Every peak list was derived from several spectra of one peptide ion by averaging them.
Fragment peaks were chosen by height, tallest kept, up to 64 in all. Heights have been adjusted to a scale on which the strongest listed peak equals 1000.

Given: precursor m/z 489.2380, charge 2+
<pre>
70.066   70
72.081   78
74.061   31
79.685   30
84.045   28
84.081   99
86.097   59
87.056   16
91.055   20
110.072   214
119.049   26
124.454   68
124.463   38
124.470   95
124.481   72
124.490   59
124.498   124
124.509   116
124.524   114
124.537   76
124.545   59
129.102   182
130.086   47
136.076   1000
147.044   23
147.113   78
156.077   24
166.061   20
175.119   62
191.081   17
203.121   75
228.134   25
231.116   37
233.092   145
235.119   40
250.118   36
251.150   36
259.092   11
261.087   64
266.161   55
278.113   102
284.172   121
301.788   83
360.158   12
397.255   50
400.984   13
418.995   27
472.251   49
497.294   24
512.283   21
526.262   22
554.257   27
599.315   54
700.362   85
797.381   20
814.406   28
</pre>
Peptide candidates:
1. YNTSDLHK	99%
Modifications: none
Chemical formula: C42H64N12O15
Matched intensity: 57%
Bonds covered: 7 of 7
Protein match: Periplasmic oligopeptide-binding protein OppA (oppA, P23843)
Protein's organism: Escherichia coli
Residues whose order the peaks leave open: none
Fragment assignments: [(74.06, "imm. T"), (84.08, "imm. K-NH3"), (86.10, "imm. L/I"), (87.06, "imm. N"), (110.07, "imm. H"), (129.10, "y1-H2O"), (130.09, "y1-NH3"), (136.08, "imm. Y"), (147.11, "y1"), (250.12, "a2"), (251.15, "int. LH"), (261.09, "b2-NH3"), (266.16, "y2-H2O"), (278.11, "b2"), (284.17, "y2"), (397.26, "y3"), (512.28, "y4"), (599.32, "y5"), (700.36, "y6"), (797.38, "y7-NH3"), (814.41, "y7")]

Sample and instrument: Taxon: Escherichia coli. Tandem mass spectra were obtained by HCD.